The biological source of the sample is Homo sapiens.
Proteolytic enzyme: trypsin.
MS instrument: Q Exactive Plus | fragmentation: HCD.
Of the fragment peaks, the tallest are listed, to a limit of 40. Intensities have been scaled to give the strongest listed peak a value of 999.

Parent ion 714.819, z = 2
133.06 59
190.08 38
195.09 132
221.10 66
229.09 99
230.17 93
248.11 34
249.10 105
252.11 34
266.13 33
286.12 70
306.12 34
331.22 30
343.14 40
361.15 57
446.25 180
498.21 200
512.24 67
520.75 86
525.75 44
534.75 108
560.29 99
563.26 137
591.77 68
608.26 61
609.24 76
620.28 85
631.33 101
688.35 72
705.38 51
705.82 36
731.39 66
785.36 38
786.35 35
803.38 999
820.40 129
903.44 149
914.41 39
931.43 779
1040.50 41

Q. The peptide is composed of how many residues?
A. 14 residues.

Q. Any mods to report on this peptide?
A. Yes, report a TMT 6/10/11-plex tag on the N-terminus.

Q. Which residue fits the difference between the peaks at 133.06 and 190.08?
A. Delta = 57.02; match: glycine (G) (residue mass 57.02).

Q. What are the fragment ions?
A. 133.06 -> y2 +GG; 190.08 -> y3 +G; 361.15 -> y6 +GGG; 498.21 -> y7 +H; 331.22 -> b1 +(tmt)-T; 446.25 -> b2 +D; 560.29 -> b3 +N; 631.33 -> b4 +A; 688.35 -> b5 +G; 803.38 -> b6 +D; 931.43 -> b7 +Q; 534.75 -> b8(2+) +H; 563.26 -> b9(2+) +G; 591.77 -> b10(2+) +G; 620.28 -> b11(2+) +G; 229.09 -> y4-18; 609.24 -> y8-17; 785.36 -> b6-18; 786.35 -> b6-17; 914.41 -> b7-17; 525.75 -> b8-18(2+); 903.44 -> a7; 705.82 -> parent-18(2+); 195.09 -> int HG; 252.11 -> int HGG; 266.13 -> int QH; 230.17 -> whole tag

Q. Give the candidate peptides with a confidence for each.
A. (tmt)-TDNAGDQHGGGGGG
Confidence: 0.99

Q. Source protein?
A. Heterogeneous nuclear ribonucleoprotein L (HNRNPL, P14866), residues 63 to 76.

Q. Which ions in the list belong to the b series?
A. b1, b2, b3, b4, b5, b6, b7, b8, b9, b10 and b11.

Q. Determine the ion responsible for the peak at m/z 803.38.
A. m/z 803.38 is due to b6, that is, the first 6 residues (TDNAGD), charge 1+.

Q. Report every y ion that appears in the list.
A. y2, y3, y6 and y7.